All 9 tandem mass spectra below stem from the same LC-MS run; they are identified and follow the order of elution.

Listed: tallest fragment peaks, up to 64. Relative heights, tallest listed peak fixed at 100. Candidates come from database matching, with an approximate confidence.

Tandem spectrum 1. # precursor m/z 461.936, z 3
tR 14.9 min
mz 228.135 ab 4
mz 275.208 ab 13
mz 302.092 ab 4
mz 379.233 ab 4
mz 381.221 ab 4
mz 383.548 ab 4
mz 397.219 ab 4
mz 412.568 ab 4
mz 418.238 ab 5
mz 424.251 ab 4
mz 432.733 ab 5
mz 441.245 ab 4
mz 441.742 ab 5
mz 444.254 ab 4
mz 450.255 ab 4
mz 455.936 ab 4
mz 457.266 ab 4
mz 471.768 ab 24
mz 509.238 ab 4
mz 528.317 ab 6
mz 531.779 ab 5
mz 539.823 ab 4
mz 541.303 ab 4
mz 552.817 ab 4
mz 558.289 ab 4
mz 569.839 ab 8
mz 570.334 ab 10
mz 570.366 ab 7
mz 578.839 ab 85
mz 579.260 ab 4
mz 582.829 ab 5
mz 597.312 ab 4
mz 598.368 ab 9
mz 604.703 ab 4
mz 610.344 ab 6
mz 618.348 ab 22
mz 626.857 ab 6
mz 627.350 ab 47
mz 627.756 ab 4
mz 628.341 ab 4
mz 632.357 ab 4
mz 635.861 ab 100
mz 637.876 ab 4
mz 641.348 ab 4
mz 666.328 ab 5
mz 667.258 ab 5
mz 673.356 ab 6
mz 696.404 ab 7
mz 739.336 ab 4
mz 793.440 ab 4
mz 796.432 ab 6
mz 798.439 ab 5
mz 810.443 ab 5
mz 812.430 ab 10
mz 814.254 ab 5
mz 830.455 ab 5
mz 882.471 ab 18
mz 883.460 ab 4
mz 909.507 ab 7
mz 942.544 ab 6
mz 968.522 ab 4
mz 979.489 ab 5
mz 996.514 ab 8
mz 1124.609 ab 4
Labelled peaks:
mz,ion
275.208,y2 +KK
673.356,y6
942.544,y8 +IR
471.768,y8^2
528.317,y9^2 +L
578.839,y10^2 +T
635.861,y11^2 +N
228.135,b2 +IN
444.254,y4-NH3
558.289,y5-H2O
812.430,y7-NH3
569.839,y10-H2O^2
570.334,y10-NH3^2
626.857,y11-H2O^2
627.350,y11-NH3^2
424.251,b4-H2O
610.344,b11-H2O^2
455.936,parent-H2O^3
Sequence: INTLIRPDGEKK
Reliability: high, 99%
Modified residues: none | Bonds covered: 6 of 11 | Precursor neutral mass: 1382.786 Da

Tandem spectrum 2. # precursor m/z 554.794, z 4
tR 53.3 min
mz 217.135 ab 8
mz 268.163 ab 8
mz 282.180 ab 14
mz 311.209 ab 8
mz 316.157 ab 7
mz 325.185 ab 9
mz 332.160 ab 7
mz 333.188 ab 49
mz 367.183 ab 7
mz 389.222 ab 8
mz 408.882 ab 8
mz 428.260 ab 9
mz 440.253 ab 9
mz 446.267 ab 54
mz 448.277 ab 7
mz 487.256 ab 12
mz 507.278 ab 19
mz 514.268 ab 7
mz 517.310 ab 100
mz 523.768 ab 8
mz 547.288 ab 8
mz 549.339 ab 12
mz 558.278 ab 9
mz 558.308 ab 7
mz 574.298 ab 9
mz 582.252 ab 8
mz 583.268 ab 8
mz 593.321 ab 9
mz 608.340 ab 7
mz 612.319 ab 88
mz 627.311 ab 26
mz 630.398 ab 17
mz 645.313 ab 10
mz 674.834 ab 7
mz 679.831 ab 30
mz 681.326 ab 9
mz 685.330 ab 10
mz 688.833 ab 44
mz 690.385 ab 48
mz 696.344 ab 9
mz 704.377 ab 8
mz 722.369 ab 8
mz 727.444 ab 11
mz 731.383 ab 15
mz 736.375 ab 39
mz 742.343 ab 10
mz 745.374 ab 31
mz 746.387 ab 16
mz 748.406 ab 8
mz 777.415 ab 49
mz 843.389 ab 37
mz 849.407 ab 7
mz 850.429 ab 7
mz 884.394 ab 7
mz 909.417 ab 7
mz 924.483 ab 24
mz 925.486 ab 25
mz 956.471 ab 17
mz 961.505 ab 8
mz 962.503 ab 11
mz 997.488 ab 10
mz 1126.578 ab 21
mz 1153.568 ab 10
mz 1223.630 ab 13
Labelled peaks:
mz,ion
333.188,y3 +TGR
446.267,y4 +L
517.310,y5 +A
630.398,y6 +I
727.444,y7 +P
685.330,b6
645.313,b11^2
688.833,b12^2 +S
745.374,b13^2 +I
316.157,y3-NH3
428.260,y4-H2O
679.831,b12-H2O^2
736.375,b13-H2O^2
282.180,internal-PIA
Sequence: GWEKPSPIQEHSIPIALTGR
Reliability: fairly high, 90%
Modified residues: none | Bonds covered: 8 of 19 | Precursor neutral mass: 2215.147 Da

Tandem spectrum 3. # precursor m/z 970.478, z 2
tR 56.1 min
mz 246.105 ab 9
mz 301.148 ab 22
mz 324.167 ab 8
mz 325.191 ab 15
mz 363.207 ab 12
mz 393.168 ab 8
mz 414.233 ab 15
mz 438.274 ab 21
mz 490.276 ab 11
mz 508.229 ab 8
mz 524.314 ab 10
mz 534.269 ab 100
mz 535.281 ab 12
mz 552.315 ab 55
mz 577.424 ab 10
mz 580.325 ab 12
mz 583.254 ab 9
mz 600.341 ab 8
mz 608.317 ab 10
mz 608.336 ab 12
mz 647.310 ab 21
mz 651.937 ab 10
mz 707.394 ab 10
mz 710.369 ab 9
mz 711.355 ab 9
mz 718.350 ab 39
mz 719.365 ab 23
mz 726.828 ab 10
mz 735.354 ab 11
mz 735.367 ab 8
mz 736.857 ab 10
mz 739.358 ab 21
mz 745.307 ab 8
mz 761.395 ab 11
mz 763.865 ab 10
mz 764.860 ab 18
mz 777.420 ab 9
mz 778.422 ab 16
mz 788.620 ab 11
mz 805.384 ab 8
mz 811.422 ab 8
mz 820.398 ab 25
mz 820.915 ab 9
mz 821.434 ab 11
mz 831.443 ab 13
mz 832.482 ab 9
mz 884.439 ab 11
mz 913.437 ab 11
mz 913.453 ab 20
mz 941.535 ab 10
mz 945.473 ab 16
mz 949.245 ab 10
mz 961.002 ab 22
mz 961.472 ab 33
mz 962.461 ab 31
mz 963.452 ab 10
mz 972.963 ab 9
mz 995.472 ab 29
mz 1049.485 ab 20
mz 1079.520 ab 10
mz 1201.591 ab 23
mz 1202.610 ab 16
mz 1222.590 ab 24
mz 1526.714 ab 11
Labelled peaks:
mz,ion
534.269,y4
718.350,y6 +PS
831.443,y7 +L
945.473,y9 +GG
1201.591,y11 +QQ
735.354,y13^2 +HM
1526.714,y14 +G
763.865,y14^2
820.398,y15^2 +L
301.148,b3 +SNV
414.233,b4 +L
608.317,b6 +GH
739.358,b7 +M
995.472,b9 +QQ
1222.590,b12 +GGL
726.828,y13-NH3^2
711.355,a7
961.472,parent-H2O^2
Sequence: SNVLGHMQQGGLPSPFDR
Reliability: high, 99%
Modified residues: none | Bonds covered: 9 of 17 | Precursor neutral mass: 1938.941 Da

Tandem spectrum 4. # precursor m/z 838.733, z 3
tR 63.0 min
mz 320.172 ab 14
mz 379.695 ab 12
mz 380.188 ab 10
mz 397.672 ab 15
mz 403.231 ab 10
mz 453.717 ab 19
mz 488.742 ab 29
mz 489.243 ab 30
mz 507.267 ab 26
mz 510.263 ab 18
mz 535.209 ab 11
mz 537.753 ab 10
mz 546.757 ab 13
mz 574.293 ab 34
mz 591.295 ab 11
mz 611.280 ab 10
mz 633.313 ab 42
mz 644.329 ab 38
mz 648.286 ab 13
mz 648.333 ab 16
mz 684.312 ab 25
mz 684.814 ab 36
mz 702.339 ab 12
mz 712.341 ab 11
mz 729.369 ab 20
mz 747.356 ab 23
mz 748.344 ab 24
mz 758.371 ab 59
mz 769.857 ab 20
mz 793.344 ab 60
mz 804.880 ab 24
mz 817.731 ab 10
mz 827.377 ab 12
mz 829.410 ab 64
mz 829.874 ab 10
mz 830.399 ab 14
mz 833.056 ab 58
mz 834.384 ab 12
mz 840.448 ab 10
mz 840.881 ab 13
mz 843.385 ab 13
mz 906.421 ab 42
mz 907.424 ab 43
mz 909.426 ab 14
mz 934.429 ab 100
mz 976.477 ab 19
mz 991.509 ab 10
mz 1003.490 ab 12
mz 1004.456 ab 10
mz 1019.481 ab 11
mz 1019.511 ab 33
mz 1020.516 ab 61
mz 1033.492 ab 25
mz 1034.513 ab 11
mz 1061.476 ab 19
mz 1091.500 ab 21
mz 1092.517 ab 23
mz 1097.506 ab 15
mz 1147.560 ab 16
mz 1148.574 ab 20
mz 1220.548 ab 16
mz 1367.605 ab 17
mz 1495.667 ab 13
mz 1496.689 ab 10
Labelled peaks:
mz,ion
507.267,y4
644.329,y5 +H
758.371,y6 +N
379.695,y6^2
829.410,y7 +A
976.477,y8 +F
488.742,y8^2
1091.500,y9 +D
1220.548,y10 +E
1367.605,y11 +F
684.312,y11^2
1495.667,y12 +Q
748.344,y12^2
804.880,y13^2 +I
320.172,b2 +RY
633.313,b5 +GQQ
793.344,b6 +C[+57.0215]
906.421,b7 +L
453.717,b7^2
1019.511,b8 +I
510.263,b8^2
1147.560,b9 +Q
574.293,b9^2
712.341,b11^2 +FE
769.857,b12^2 +D
843.385,b13^2 +F
1004.456,b16^2 +ANH
1061.476,b17^2 +N
834.384,b13-H2O^2
833.056,parent-NH3^3
489.243,y8^2 13C
684.814,y11^2 13C
907.424,b7 13C
1148.574,b9 13C
Sequence: RYGQQC[+57.0215]LIQFEDFANHNAFR
Reliability: high, 99%
Modified residues: carbamidomethylation on C6 | Bonds covered: 14 of 19 | Precursor neutral mass: 2513.177 Da

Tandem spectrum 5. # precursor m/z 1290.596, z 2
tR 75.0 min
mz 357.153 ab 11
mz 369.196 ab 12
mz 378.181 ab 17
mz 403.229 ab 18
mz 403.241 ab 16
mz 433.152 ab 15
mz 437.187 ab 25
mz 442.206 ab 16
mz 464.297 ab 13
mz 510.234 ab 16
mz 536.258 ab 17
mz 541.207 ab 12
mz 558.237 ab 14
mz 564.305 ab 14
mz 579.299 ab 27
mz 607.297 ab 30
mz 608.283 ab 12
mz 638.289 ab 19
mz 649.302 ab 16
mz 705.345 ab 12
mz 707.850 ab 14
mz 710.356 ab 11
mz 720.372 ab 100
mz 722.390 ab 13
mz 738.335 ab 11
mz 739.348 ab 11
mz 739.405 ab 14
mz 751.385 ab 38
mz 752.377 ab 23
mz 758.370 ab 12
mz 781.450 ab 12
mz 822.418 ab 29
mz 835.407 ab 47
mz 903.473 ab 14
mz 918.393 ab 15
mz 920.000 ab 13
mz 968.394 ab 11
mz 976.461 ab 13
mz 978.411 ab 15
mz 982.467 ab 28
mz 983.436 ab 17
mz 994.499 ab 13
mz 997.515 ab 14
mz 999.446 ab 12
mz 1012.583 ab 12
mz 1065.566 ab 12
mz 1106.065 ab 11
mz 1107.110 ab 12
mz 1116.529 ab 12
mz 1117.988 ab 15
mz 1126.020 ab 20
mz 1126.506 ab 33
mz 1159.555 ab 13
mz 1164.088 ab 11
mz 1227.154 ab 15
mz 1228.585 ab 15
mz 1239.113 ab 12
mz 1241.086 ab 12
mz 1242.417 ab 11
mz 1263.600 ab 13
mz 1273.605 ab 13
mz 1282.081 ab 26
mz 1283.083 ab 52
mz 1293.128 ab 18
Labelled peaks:
mz,ion
751.385,y7
822.418,y8 +A
994.499,y10 +TA
437.187,b3 +LC[+57.0215]Y
536.258,b4 +V
607.297,b5 +A
720.372,b6 +L
835.407,b7 +D
982.467,b8 +F
579.299,a5
1282.081,parent-NH3^2
Sequence: LC[+57.0215]YVALDFEQEM[+15.9949]ATAASTSSLEK
Reliability: fairly high, 90%
Modified residues: carbamidomethylation on C2 and oxidation on M12 | Bonds covered: 9 of 22 | Precursor neutral mass: 2579.177 Da

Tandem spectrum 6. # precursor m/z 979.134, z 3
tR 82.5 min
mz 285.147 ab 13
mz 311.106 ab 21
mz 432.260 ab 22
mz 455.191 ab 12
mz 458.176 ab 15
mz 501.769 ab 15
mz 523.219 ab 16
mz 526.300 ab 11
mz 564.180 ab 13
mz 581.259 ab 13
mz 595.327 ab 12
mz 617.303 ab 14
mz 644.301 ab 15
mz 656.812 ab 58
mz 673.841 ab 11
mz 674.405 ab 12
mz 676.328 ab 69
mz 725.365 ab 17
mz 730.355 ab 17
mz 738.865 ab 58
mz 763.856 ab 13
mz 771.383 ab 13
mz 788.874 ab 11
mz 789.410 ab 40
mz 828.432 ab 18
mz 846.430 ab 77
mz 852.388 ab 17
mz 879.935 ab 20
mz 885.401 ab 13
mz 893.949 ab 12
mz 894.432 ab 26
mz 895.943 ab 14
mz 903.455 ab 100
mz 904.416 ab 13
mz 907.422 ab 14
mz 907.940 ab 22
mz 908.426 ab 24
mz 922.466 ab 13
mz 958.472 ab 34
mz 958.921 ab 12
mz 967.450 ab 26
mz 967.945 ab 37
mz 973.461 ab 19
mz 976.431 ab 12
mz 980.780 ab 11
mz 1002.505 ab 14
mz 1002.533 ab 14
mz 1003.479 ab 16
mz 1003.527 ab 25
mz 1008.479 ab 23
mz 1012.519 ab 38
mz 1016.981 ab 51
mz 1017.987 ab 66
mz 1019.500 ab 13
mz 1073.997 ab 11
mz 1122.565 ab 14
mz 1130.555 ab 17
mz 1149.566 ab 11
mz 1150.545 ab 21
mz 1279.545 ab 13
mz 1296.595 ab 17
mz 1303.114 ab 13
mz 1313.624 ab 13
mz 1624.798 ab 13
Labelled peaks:
mz,ion
432.260,y4
676.328,y6 +ED
789.410,y7 +I
846.430,y8 +G
903.455,y9 +G
1002.533,y10 +V
501.769,y10^2
1149.566,y11 +M[+15.9949]
656.812,y12^2 +Y
730.355,y13^2 +F
907.422,y17^2
1296.595,y24^2
644.301,b6
1122.565,b10
738.865,b14^2
967.450,b17^2 +FYM[+15.9949]
1016.981,b18^2 +V
1073.997,b20^2 +GG
1130.555,b21^2 +I
828.432,y8-H2O
885.401,b16-NH3^2
958.921,b17-NH3^2
1008.479,b18-NH3^2
973.461,parent-NH3^3
311.106,internal-YM[+15.9949]
458.176,internal-FYM[+15.9949]
967.945,b17^2 13C
Sequence: MVLNGELDHLPEGAFYM[+15.9949]VGGIEDVSAR
Reliability: fairly high, 90%
Modified residues: oxidation on M17 | Bonds covered: 12 of 26 | Precursor neutral mass: 2934.380 Da

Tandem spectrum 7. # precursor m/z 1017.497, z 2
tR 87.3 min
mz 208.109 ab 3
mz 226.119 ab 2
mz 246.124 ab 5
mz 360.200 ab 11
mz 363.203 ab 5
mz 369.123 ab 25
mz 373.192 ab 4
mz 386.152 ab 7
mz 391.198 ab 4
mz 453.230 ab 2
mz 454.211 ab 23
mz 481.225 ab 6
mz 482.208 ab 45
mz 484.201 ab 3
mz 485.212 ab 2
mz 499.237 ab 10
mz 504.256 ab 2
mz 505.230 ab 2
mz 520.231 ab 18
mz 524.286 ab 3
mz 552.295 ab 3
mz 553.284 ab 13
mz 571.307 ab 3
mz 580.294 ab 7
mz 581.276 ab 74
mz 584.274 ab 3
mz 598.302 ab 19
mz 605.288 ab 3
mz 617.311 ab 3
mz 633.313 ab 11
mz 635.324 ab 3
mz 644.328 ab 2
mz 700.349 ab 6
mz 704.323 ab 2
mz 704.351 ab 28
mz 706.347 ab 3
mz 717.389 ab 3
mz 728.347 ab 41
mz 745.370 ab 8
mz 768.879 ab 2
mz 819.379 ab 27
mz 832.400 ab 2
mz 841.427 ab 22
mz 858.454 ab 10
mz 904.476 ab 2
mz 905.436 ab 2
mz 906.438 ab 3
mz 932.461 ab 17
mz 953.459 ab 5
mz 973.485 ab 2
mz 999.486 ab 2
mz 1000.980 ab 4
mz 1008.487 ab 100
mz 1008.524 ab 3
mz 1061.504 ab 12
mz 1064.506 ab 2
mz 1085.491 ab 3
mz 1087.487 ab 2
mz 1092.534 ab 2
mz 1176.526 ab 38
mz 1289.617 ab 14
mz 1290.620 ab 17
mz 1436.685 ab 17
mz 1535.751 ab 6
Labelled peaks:
mz,ion
360.200,y3 +GQR
520.231,y4 +C[+57.0215]
633.313,y5 +L
704.351,y6 +A
819.379,y7 +D
932.461,y8 +I
1061.504,y9 +E
1176.526,y10 +D
1289.617,y11 +I
1436.685,y12 +F
1535.751,y13 +V
953.459,y16^2 +PC[+57.0215]I
226.119,b2 +QP
386.152,b3 +C[+57.0215]
499.237,b4 +I
598.302,b5 +V
745.370,b6 +F
858.454,b7 +I
973.485,b8 +D
208.109,b2-H2O
369.123,b3-NH3
481.225,b4-H2O
482.208,b4-NH3
580.294,b5-H2O
581.276,b5-NH3
728.347,b6-NH3
841.427,b7-NH3
1085.491,b9-NH3
1008.487,parent-H2O^2
373.192,internal-C[+57.0215]IV
505.230,internal-FIDE
617.311,internal-PC[+57.0215]IVF
1290.620,y11 13C
Sequence: QPC[+57.0215]IVFIDEIDALC[+57.0215]GQR
Reliability: high, 99%
Modified residues: carbamidomethylation on C3 and carbamidomethylation on C14 | Bonds covered: 14 of 16 | Precursor neutral mass: 2032.979 Da

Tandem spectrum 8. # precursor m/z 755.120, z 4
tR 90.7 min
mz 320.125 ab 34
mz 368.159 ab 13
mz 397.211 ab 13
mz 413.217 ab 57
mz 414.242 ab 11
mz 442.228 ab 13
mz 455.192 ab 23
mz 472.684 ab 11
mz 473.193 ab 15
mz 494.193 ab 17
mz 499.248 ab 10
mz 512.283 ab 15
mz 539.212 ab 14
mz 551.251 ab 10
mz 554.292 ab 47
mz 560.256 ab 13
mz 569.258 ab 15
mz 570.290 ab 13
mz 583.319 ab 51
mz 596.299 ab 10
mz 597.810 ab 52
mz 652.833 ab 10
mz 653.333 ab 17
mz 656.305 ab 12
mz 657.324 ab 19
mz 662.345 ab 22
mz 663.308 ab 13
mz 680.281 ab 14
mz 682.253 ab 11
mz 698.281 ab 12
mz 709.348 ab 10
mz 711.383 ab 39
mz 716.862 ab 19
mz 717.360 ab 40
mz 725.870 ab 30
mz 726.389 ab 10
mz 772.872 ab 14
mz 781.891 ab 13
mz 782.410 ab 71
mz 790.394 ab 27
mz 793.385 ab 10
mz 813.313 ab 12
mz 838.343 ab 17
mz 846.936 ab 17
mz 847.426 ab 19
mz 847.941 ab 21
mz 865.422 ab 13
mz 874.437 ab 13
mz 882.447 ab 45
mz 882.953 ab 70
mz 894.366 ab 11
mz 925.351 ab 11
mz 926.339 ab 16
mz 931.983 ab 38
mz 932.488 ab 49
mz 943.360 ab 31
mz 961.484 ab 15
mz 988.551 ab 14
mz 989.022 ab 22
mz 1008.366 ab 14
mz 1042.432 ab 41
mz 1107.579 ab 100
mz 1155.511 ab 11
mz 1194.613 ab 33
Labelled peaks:
mz,ion
413.217,y3 +HEK
512.283,y4 +V
583.319,y5 +A
711.383,y6 +Q
782.410,y7 +A
1107.579,y10 +PDI
554.292,y10^2
1194.613,y11 +S
597.810,y11^2
725.870,y13^2 +QQ
790.394,y14^2 +E
846.936,y15^2 +L
882.447,y16^2 +A
931.983,y17^2 +V
320.125,b3 +GFD
943.360,b8
1042.432,b9 +V
1155.511,b10 +L
652.833,y12-H2O^2
653.333,y12-NH3^2
716.862,y13-H2O^2
717.360,y13-NH3^2
781.891,y14-NH3^2
925.351,b8-H2O
926.339,b8-NH3
397.211,internal-PDIA
442.228,internal-ALEQ
499.248,internal-LEQQ
882.953,y16^2 13C
932.488,y17^2 13C
Sequence: GFDFNTM[+15.9949]NVLVALEQQSPDIAQAVHEK
Reliability: high, 99%
Modified residues: oxidation on M7 | Bonds covered: 15 of 26 | Precursor neutral mass: 3016.451 Da

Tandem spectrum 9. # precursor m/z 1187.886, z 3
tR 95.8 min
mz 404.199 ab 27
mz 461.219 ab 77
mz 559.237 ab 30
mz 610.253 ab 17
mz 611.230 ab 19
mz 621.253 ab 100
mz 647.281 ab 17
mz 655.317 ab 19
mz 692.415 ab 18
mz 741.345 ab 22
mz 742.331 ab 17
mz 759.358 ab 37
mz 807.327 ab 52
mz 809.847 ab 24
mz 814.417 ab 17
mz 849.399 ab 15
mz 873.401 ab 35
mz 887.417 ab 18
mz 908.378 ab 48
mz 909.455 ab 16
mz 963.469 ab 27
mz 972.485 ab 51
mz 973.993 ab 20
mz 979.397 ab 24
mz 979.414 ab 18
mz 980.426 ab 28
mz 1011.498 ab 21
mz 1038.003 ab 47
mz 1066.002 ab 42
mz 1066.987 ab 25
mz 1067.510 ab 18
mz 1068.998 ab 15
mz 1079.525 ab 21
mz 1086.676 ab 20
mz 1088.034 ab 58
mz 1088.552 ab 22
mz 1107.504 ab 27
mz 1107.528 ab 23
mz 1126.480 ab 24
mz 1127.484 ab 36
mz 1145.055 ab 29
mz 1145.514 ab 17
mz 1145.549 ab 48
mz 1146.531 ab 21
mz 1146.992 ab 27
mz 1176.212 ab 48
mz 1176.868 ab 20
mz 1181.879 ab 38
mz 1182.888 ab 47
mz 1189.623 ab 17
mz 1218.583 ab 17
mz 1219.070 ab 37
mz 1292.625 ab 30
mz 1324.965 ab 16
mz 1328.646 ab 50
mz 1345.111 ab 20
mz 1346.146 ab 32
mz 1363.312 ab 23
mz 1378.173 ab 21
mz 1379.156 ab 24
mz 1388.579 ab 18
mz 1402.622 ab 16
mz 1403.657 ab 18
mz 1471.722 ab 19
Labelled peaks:
mz,ion
404.199,y3 +PC[+57.0215]K
461.219,y4 +G
621.253,y5 +C[+57.0215]
807.327,y6 +W
908.378,y7 +T
979.414,y8 +A
1126.480,y9 +F
1388.579,y11 +DF
809.847,y13^2 +MV
1066.002,y18^2
1345.111,y24^2
559.237,b5
759.358,b7 +SL
873.401,b8 +N
972.485,b19^2
1038.003,b20^2 +M
1145.055,b22^2 +VD
1218.583,b23^2 +F
1378.173,b26^2 +FAT
741.345,b7-H2O
742.331,b7-NH3
963.469,b19-H2O^2
1181.879,parent-H2O^3
1145.549,b22^2 13C
Sequence: EISNDSLNGELTSAGDKLVMVDFFATWC[+57.0215]GPC[+57.0215]K
Reliability: fairly high, 90%
Modified residues: carbamidomethylation on C28 and carbamidomethylation on C31 | Bonds covered: 15 of 31 | Precursor neutral mass: 3560.636 Da

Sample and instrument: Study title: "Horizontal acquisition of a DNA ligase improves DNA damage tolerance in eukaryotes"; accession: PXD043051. Derived from Adineta vaga. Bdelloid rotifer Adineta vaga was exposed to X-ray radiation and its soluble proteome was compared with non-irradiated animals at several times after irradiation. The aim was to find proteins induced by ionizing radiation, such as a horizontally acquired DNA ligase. Experimental condition: material: whole animal soluble protein extract. The protein sample was treated with trypsin for digestion. The experiment used timsTOF Pro as its mass spectrometer.